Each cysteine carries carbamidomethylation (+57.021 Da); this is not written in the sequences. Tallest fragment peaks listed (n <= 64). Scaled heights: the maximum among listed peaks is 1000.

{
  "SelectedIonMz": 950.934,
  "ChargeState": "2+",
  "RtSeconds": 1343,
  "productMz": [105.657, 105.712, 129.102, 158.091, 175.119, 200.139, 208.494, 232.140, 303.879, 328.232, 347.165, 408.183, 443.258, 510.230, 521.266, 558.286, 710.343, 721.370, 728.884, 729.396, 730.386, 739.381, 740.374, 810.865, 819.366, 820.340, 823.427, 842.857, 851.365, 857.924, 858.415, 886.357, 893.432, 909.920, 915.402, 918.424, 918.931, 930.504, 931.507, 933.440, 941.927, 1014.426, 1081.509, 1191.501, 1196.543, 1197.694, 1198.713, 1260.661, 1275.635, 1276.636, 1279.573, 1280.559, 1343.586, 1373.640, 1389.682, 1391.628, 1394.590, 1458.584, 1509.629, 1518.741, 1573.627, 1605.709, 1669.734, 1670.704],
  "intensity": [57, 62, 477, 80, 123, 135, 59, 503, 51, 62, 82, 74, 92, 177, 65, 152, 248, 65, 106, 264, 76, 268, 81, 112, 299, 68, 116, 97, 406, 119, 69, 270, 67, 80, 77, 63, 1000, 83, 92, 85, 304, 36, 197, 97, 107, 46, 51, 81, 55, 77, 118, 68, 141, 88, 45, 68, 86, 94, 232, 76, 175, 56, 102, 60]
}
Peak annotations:
y1 175.12
y2 232.14
y3 347.17
y4 510.23
y6 710.34
y7 823.43
y9 1081.51
y10 1196.54
y11 1343.59
y12 1458.58
y13 1573.63
y14^2 851.37
y15^2 915.40
b2 200.14
b3 328.23
b4 443.26
b5 558.29
b7 820.34
b10 1191.50
b12 1391.63
b14 1669.73
y1-NH3 158.09
y11-CH4SO 1279.57
y13-CH4SO 1509.63
y14-CH4SO^2 819.37
y14-NH3^2 842.86
b12-H2O 1373.64
precursor-CH4SO^2 918.93
precursor-H2O^2 941.93
Proposed sequence: AKKDDM[Oxidation]DEEISIYDGR (prob. 0.99)
Calculated mass: 1899.8520 Da
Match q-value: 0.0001
Protein: Calmegin (CLGN, O14967)
Species: Homo sapiens
Measured neutral mass: 1899.853 Da

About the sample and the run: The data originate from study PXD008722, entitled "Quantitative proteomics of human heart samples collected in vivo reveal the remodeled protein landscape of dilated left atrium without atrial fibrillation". The origin of the sample is Homo sapiens. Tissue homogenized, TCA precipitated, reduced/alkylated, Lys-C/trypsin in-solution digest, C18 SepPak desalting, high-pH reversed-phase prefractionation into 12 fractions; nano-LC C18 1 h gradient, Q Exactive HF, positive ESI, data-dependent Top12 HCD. The protease here was trypsin. The method of fragmentation was HCD.